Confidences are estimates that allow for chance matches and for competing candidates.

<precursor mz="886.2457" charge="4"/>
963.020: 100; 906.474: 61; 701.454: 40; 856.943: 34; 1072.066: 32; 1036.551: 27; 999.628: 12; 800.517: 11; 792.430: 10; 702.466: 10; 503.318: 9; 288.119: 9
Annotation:
* 503.318 = y5
* 701.454 = y7
* 800.517 = y8
* 999.628 = y10
* 856.943 = b16^2+
* 906.474 = b17^2+
* 963.020 = b18^2+
* 1036.551 = b19^2+
* 1072.066 = b20^2+
* 288.119 = int. TDA
Ranked matches:
1. DFSLLFHVRPATEAAGVLFAITDAAQVVVSLGVK, fairly confident, 90%
Modifications: none
Calculated monoisotopic mass: 3540.9344 Da
Cleavages seen: 9 of 33
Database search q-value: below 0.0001
Taxon: Mus musculus
Precursor neutral mass: 3540.954 Da

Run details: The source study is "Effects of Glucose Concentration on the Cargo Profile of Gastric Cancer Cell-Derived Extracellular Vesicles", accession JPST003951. The sample under study is from Mus musculus. Conditions of this sample: strain: GAN-KP gastric cancer cells; material: extracellular vesicles from conditioned medium. Cleaved with trypsin. These spectra were measured on Q Exactive.